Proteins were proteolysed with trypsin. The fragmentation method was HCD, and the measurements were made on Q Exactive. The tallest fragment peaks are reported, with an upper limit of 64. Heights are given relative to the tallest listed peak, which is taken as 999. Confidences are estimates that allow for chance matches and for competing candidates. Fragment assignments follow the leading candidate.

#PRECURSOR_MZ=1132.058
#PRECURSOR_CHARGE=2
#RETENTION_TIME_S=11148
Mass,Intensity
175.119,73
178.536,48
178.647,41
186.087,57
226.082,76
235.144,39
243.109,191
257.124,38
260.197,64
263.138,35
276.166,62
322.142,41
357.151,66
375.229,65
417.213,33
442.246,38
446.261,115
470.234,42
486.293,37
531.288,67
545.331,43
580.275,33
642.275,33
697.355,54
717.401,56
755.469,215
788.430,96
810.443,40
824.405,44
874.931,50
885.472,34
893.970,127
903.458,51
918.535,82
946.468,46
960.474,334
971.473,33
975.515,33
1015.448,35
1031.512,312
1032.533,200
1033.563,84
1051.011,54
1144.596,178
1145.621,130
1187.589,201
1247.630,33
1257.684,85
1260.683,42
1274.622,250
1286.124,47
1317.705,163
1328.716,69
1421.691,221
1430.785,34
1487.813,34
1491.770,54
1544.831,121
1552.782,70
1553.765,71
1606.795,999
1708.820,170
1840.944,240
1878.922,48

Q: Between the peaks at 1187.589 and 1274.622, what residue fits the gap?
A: Observed difference: 87.033. Matching residue: serine (S). Residue mass: 87.032.

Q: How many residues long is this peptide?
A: Peptide length = 20 residues.

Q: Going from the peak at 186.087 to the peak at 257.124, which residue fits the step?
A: The gap amounts to 71.037; the matching residue is alanine (A) at residue mass 71.037.

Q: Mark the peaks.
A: 175.119 y1, 186.087 b2, 257.124 b3, 276.166 y2, 824.405 b8-H2O, 971.473 b9-H2O, 975.515 y8, 1187.589 y10, 1274.622 y11, 1421.691 y12, 1708.820 y14, 1878.922 y16

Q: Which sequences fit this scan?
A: GQAQGLTWFSPDEEQTLVTR
Certainty: 0.99

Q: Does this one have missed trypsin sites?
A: No missed cleavages.

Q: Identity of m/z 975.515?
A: m/z 975.515 = y8; the last 8 residues (EEQTLVTR), charge 1+.